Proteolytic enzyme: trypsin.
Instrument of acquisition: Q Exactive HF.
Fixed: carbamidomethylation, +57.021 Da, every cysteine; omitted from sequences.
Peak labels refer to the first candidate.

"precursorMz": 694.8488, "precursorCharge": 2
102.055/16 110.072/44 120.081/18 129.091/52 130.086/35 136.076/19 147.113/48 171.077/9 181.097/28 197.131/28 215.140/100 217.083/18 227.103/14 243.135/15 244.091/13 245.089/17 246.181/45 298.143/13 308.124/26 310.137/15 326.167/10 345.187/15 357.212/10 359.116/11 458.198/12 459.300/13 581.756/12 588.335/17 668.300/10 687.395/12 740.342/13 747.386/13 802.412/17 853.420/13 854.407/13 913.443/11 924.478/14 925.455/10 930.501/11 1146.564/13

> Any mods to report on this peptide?
Modifications to report: none.

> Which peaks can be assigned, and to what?
m/z 147.113: y1 +K
m/z 246.181: y2 +V
m/z 588.335: y5 +ENV
m/z 930.501: y8 +QDV
m/z 1146.564: y10 +TD
m/z 243.135: b2 +EI
m/z 130.086: y1-NH3
m/z 326.167: b3-H2O
m/z 102.055: a1
m/z 215.140: a2
m/z 217.083: int. TD
m/z 244.091: int. DQ

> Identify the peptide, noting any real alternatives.
EITDQDVENVVK
How sure: 99%
Not ruled out: none